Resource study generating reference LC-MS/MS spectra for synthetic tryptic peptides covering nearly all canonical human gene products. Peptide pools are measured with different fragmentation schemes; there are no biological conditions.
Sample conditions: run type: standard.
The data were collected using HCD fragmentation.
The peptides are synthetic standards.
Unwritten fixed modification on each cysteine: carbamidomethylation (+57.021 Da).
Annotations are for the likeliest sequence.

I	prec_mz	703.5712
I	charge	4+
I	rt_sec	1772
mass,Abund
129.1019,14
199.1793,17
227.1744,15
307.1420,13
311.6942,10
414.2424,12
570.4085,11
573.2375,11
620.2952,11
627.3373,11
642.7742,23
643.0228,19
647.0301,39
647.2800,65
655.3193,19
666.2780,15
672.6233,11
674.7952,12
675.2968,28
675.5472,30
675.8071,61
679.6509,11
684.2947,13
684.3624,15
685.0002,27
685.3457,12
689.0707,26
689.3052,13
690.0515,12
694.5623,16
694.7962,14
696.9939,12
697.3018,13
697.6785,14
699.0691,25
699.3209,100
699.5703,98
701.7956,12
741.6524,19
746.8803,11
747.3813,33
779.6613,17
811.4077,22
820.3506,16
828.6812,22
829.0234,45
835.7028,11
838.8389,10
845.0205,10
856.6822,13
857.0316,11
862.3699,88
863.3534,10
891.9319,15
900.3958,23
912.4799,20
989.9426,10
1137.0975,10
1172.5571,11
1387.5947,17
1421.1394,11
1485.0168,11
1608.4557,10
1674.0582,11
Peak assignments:
y2 +CK 307.1420
y13 2+ 820.3506
y19 3+ 779.6613
y20 3+ +F 828.6812
y21 3+ +T 862.3699
y21 4+ 647.0301
y22 4+ +L 675.2968
b2 +IL 227.1744
b10 1172.5571
b11 2+ +H 655.3193
b21 3+ 835.7028
y1-H2O 129.1019
a2 199.1793
precursor-H2O 4+ 699.0691
precursor-NH3 4+ 699.3209
y21 4+ isotope 647.2800
y22 4+ isotope 675.5472
precursor-NH3 4+ isotope 699.5703
Proposed peptide: ILTFDHNSMIHTGQKSYQCNECK - probable
PTMs: only the fixed ones
Monoisotopic mass: 2810.2575 Da